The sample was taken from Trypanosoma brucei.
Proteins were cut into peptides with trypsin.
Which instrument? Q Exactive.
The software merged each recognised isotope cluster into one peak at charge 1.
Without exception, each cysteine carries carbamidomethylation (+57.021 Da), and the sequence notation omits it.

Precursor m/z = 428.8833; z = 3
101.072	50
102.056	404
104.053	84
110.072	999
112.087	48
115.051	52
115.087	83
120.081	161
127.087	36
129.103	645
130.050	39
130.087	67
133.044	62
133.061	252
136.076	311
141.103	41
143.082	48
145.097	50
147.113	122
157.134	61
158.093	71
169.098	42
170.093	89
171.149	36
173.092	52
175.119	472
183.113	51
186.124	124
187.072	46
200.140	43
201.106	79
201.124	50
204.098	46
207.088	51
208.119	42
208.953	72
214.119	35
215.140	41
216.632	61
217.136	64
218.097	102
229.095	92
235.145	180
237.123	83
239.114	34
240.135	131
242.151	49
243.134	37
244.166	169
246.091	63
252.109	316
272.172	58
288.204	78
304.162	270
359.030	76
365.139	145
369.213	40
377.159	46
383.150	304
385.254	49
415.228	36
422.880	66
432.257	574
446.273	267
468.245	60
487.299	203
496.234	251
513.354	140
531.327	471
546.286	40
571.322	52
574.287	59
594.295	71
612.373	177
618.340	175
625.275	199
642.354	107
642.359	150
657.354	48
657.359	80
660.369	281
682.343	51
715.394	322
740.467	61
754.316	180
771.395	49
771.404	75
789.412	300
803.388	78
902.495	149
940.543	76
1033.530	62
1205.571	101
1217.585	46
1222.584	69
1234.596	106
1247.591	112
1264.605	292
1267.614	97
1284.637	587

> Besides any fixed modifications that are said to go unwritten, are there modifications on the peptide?
No reportable modification.

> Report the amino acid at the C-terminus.
Arginine (R).

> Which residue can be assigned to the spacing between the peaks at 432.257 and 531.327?
gap=99.070; residue=valine (V); residue mass=99.068

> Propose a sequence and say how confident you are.
  HNMLEEVKER, probability 0.99

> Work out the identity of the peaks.
mz,ion
102.056,imm(E)
104.053,imm(M)
110.072,imm(H)
112.087,imm(R-NH3)
158.093,y(1)-NH3
175.119,y(1)
208.119,y(3)-NH3(2+)
215.140,int. LE-CO
216.632,y(3)(2+)
218.097,int. NM-CO
243.134,int. LE
246.091,int. NM
252.109,b(2)
304.162,y(2)
365.139,b(3)-H2O
383.150,b(3)
415.228,y(3)-NH3
422.880,precursor-H2O(3+)
432.257,y(3)
496.234,b(4)
531.327,y(4)
574.287,y(9)(2+)
625.275,b(5)
642.359,y(5)-H2O
660.369,y(5)
754.316,b(6)
771.404,y(6)-H2O
789.412,y(6)
902.495,y(7)
1033.530,y(8)
1284.637,precursor

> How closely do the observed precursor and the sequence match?
The computed m/z is 428.8837; the error is therefore -0.9 ppm.

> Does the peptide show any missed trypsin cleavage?
n = 1; after K8.